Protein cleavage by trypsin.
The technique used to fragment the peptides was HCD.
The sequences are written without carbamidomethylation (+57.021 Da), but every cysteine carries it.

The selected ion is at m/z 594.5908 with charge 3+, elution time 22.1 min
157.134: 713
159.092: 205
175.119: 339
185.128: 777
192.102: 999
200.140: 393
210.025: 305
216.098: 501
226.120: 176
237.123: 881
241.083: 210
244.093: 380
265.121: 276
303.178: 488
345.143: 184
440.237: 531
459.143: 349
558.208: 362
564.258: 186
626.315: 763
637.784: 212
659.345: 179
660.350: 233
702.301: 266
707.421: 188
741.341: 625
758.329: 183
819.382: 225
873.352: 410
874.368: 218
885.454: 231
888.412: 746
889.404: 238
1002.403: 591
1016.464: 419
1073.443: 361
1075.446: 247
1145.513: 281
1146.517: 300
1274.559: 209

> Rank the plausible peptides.
YTNEEEQFDWHQR, very high

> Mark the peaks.
ion	m/z
a2	237.12
y4	626.32
y6	888.41
y5	741.34
y3	440.24
internal TN	216.10
y2	303.18
y7	1016.46
internal NE	244.09
y1	175.12
y8 M+1	1146.52
y8	1145.51
b2	265.12
y10^2+	702.30
y9^2+	637.78
y9	1274.56
immonium W	159.09
y8-18^2+	564.26
internal TNE	345.14